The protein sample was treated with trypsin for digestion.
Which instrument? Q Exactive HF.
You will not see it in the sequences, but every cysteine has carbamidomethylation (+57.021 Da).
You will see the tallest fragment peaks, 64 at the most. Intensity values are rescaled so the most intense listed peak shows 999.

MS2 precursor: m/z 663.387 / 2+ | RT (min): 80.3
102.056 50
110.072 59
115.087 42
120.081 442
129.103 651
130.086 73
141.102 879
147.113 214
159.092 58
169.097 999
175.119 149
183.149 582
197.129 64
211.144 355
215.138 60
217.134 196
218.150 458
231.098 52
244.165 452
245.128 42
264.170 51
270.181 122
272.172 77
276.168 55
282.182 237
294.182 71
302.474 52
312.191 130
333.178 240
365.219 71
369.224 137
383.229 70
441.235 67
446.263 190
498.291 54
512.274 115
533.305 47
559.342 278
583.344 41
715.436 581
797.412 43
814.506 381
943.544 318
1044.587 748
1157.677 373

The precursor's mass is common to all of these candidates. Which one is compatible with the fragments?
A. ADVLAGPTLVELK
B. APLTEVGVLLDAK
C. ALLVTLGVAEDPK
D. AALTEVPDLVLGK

APLTEVGVLLDAK, option B.

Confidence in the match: secure, 99%
Ions assigned:
102.056  E immonium
129.103  y1-H2O
130.086  y1-NH3
141.102  a2
147.113  y1
169.097  b2
183.149  int(PL-CO)
197.129  int(LT-H2O)
211.144  int(PL)
215.138  int(LT)
218.150  y2
231.098  int(TE)
264.170  b3-H2O
270.181  int(GVL)
282.182  b3
294.182  int(PLT-H2O)
312.191  int(PLT)
333.178  y3
365.219  b4-H2O
383.229  b4
441.235  int(PLTE)
446.263  y4
512.274  b5
559.342  y5
715.436  y7
814.506  y8
943.544  y9
1044.587  y10
1157.677  y11